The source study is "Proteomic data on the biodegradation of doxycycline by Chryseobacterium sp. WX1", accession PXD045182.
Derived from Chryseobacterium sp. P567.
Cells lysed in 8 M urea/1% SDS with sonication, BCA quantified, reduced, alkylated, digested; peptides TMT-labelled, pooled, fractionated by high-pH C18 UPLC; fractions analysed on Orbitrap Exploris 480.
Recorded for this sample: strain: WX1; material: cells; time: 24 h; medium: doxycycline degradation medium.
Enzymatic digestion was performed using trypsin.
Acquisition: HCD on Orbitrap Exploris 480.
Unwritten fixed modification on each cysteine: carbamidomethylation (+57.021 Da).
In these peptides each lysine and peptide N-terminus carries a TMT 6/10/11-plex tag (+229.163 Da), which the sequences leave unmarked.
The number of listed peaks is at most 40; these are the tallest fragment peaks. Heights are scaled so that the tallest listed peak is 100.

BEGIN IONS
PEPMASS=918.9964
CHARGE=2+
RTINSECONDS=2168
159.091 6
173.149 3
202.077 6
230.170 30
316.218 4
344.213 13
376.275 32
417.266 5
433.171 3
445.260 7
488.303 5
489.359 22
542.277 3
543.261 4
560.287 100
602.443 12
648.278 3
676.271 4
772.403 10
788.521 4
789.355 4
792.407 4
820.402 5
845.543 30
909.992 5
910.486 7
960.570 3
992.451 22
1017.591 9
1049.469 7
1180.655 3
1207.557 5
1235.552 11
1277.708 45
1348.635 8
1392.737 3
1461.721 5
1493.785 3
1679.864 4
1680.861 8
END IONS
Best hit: NTDPYGDGWIIK 0.99
Mods: only the fixed ones | Elemental formula: C79[13C]8H131N17[15N]2O24 | Calculated mass: 1835.9823 Da | Mass error: -2.2 ppm | Matched intensity: 91% | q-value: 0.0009 | Protein: Glycine cleavage system H protein (gcvH, A0A1Z3W7W9) | Protein positions: 91-102 | Precursor neutral mass: 1835.978 Da | Peptide ends: one end was not made by the enzyme
Explained peaks: 560.287 b3; 1277.708 y9; 376.275 y1; 845.543 y5; 230.170 whole tag; 992.451 b7; 489.359 y2; 344.213 b1; 602.443 y3; 1235.552 b9; 1017.591 y7; 1348.635 b10; 1049.469 b8; 445.260 b2; 910.486 prec-NH3²⁺; 159.091 Imm-W; 1207.557 a9; 1461.721 b11; 909.992 prec-H2O²⁺; 417.266 a2; 820.402 b5; 543.261 b3-NH3; 788.521 y4; 792.407 a5; 316.218 a1; 676.271 internal-PYGDGW; 1180.655 y8; 433.171 internal-DPYG; 542.277 b3-H2O; 960.570 y6; 1392.737 y10; 1493.785 y11